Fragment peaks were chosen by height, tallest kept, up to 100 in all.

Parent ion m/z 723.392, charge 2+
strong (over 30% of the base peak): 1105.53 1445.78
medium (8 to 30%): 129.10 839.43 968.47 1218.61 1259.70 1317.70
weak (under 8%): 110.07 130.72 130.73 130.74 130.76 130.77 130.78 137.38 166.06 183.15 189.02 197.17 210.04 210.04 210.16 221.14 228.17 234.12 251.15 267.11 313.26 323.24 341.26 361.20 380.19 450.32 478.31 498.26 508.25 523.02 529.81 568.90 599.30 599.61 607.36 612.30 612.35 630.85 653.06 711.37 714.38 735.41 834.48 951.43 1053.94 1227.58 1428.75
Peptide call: KVIHEQVNHRW
Match confidence: very high
Modified residues: none
Molecular formula: C65H100N22O16
Protein: DNA topoisomerase 2-alpha (TOP2A, P11388)
Species: Homo sapiens
Measured neutral mass: 1444.769 Da
Fragment matches:
| m/z | ion |
|---|---|
| 361.20 | y2 +RW |
| 498.26 | y3 +H |
| 612.30 | y4 +N |
| 711.37 | y5 +V |
| 839.43 | y6 +Q |
| 968.47 | y7 +E |
| 1105.53 | y8 +H |
| 1218.61 | y9 +I |
| 228.17 | b2 +KV |
| 341.26 | b3 +I |
| 478.31 | b4 +H |
| 607.36 | b5 +E |
| 735.41 | b6 +Q |
| 834.48 | b7 +V |
| 210.16 | b2-H2O |
| 323.24 | b3-H2O |
| 612.35 | b10-H2O++ |
| 313.26 | a3 |
| 450.32 | a4 |
| 1445.78 | prec |
| 251.15 | internal-IH |
| 267.11 | internal-HE |
| 380.19 | internal-IHE |
| 508.25 | internal-IHEQ |
| 110.07 | immonium H |

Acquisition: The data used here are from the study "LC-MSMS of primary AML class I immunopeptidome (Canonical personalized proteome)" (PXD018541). The material is from Homo sapiens. Protease treatment was omitted before the peptides were measured. Acquired on Q Exactive HF.